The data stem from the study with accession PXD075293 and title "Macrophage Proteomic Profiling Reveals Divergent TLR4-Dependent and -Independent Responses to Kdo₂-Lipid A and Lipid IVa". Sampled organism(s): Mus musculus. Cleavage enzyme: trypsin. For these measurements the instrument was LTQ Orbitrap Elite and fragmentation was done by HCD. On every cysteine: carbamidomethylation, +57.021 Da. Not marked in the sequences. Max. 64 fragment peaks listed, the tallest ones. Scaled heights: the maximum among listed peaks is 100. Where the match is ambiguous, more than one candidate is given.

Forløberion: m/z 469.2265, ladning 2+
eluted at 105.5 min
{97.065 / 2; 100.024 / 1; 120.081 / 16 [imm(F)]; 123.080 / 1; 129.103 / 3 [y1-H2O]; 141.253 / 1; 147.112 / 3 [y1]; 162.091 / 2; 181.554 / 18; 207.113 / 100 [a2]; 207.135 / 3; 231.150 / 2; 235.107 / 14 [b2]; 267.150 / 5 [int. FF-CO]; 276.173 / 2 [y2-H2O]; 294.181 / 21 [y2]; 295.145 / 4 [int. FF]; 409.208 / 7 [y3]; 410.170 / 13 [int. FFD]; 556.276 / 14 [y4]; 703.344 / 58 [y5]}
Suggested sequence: SFFFDFK
Match probability: 99%
Elemental formula: C49H60N8O11; Theoretical neutral mass: 936.4382 Da; Share of listed intensity explained: 89%; Backbone bonds with an ion: 5 of 6; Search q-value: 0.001; Measured neutral mass: 936.438 Da; Peptide ends: one end was not made by the enzyme